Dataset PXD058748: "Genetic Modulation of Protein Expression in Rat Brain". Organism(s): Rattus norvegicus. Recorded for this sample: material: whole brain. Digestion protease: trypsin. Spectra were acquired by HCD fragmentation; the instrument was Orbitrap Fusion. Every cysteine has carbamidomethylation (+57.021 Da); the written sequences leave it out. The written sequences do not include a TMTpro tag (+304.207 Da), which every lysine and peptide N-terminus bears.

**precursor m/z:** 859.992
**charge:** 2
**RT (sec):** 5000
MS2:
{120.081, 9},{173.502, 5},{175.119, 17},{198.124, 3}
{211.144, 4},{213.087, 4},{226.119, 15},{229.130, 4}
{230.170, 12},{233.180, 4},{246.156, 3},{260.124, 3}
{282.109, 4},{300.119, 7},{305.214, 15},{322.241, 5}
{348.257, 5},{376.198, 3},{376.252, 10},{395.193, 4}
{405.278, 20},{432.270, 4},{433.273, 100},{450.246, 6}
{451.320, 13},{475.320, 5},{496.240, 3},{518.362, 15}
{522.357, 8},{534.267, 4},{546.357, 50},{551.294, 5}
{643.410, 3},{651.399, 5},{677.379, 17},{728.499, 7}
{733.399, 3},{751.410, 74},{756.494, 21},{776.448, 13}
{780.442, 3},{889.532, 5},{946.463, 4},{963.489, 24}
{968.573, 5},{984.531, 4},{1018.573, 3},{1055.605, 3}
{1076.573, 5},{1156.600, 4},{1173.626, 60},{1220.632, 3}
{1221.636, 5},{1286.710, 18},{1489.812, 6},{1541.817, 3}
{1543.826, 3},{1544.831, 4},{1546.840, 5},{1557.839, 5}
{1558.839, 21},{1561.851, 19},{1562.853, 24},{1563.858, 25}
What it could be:
  QLPLPDSITGFAR [confident, 99%]
Mods: only the fixed ones
Molecular formula: C72[13C]7H128N18[15N]2O22
Monoisotopic mass: 1717.9688 Da
Share of listed intensity explained: 65%
Bonds covered: 10 of 12
Source protein: CDGSH iron-sulfur domain-containing protein 2 (Cisd2, A0ABK0LB68)
Species: Rattus norvegicus
Order not fixed by the main ion series: P5-D6, G10-F11
Interpreted peaks: 120.081 = F immonium, 175.119 = y1, 211.144 = internal LP, 213.087 = internal PD, 229.130 = y2-NH3, 246.156 = y2, 282.109 = internal PDS-H2O, 300.119 = internal PDS, 305.214 = tag ion, 376.198 = y3-NH3, 405.278 = a1, 433.273 = b1, 450.246 = y4, 518.362 = a2, 534.267 = y5-NH3, 546.357 = b2, 551.294 = y5, 643.410 = b3, 728.499 = a4, 733.399 = y7-H2O, 751.410 = y7, 756.494 = b4, 946.463 = y9-NH3, 963.489 = y9, 968.573 = b6, 1055.605 = b7, 1076.573 = y10, 1156.600 = y11-NH3, 1173.626 = y11, 1286.710 = y12
Likely co-fragmented peptide: AVSDVLESDPQFGFEEAK/3 at m/z 859.45, with 451.320 = y1, 475.320 = b2, 522.357 = y2, 651.399 = y3, 677.379 = b4, 776.448 = b5, 780.442 = y4, 889.532 = b6, 984.531 = y6, 1018.573 = b7, 1220.632 = b9